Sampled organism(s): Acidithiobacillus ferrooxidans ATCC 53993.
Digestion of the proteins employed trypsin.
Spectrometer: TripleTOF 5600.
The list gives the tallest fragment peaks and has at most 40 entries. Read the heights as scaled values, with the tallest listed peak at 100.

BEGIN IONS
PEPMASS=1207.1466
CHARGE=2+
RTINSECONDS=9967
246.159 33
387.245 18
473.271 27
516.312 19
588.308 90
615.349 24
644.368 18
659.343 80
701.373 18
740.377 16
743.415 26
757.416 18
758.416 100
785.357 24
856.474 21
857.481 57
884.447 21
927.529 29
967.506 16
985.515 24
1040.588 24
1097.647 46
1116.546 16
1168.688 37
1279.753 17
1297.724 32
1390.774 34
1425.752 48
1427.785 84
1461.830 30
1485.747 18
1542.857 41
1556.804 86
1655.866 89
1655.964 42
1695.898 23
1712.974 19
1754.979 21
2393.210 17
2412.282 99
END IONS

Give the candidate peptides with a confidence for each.
(itraq4)-TLNDAVVMQEAGLAIQALQQR (almost certain)

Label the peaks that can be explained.
246.159 -> b1; 588.308 -> b4; 615.349 -> y5; 659.343 -> b5; 743.415 -> y6; 758.416 -> b6; 857.481 -> b7; 927.529 -> y8; 1097.647 -> y10; 1168.688 -> y11; 1297.724 -> y12; 1556.804 -> y14; 1655.866 -> y15; 1754.979 -> y16

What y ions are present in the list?
y5, y6, y8, y10, y11, y12, y14, y15 and y16.

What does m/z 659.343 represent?
The m/z 659.343 peak is b5, meaning the first 5 residues (TLNDA), charge 1+.

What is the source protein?
Dienelactone hydrolase family protein (DN052_14775, A0A2W1JZP9), residues 83 to 103.